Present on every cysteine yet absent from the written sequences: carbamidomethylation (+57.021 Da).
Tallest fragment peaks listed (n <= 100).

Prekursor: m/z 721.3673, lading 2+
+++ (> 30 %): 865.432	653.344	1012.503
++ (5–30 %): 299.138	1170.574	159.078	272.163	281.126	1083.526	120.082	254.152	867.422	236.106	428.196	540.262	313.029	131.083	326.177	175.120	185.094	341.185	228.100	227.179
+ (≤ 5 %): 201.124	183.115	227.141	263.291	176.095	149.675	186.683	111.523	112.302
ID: SALSAFPDIMFSR [0.99]
Mods: none
Precursor mass error: +8.9 ppm
Bond coverage: 7 of 12
Protein match: Spermatogenesis-associated protein 46 (SPATA46, Q5T0L3)
Fragment matches: 120.082 (imm(F)), 131.083 (a2), 159.078 (b2), 175.120 (y1), 183.115 (internal LS-H2O), 201.124 (internal LS), 254.152 (b3-H2O), 272.163 (b3), 326.177 (internal PDI), 341.185 (b4-H2O), 540.262 (y4), 653.344 (y5), 865.432 (y7), 1012.503 (y8), 1170.574 (y10)

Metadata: Biological source: Homo sapiens. Dissociation method: HCD.